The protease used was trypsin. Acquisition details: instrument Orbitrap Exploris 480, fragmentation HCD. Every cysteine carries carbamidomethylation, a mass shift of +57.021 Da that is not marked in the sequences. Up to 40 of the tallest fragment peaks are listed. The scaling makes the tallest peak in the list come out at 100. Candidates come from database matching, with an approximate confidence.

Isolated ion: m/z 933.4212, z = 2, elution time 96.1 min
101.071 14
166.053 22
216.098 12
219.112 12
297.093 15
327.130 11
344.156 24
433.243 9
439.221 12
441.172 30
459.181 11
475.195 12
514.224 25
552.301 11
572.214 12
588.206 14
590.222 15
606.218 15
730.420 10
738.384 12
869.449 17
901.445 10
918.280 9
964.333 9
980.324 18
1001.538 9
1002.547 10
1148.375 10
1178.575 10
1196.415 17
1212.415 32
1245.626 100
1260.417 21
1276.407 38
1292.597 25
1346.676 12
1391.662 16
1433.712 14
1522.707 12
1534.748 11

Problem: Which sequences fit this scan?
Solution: TNQMVNNYYWLYEK
Conf.: 90%

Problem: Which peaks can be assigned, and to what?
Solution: y(3) 439.221; y(4) 552.301; y(5) 738.384; y(6) 901.445; y(9) 1292.597; y(10) 1391.662; y(11) 1522.707; b(2) 216.098; b(3) 344.156; b(4) 475.195; b(3)-NH3 327.130; Q immonium 101.071
Likely also present: FAITSTPAQMEATSALAR/2 at m/z 933.48, with b(2) 219.112; b(4) 433.243; y(12) 1245.626; y(13) 1346.676; y(14) 1433.712; y(15) 1534.748